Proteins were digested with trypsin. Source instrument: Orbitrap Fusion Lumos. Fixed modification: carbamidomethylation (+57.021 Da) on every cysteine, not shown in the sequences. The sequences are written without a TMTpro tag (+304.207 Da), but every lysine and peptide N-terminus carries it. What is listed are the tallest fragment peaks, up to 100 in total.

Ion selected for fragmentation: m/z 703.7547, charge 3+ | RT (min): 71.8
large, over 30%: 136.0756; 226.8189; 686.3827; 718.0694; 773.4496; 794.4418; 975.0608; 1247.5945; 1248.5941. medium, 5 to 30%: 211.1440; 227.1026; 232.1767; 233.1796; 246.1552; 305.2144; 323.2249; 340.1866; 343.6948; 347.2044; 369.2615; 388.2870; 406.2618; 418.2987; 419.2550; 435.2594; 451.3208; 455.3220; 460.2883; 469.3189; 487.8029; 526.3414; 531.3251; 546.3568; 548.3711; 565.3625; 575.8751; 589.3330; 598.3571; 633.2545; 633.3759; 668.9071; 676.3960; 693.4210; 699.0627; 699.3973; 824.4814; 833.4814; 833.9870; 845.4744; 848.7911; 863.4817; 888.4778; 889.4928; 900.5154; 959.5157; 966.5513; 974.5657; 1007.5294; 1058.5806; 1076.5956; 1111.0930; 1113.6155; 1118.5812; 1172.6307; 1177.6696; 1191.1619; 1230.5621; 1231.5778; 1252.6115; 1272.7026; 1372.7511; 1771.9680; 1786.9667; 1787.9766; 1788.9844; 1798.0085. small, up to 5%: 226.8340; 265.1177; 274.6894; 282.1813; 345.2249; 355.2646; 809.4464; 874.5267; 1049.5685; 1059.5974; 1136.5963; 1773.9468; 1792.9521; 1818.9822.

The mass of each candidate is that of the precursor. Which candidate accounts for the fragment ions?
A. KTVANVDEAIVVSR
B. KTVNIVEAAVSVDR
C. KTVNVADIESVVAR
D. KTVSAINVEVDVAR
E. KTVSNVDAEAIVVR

Which one? C, KTVNVADIESVVAR. Matches (b and y ions) = 8 for A, 6 for B, 15 for C, 6 for D and 4 for E.

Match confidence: 99%
Peak annotations:
mz,ion
246.1552,y2
305.2144,tag ion
345.2249,y3
369.2615,b1++
469.3189,b3++
526.3414,b4++
531.3251,y5
575.8751,b5++
668.9071,b7++
773.4496,y7
824.4814,b10-H2O++
833.4814,b10++
833.9870,b10++ isotope
888.4778,y8
959.5157,y9
1058.5806,y10
1172.6307,y11
1372.7511,y13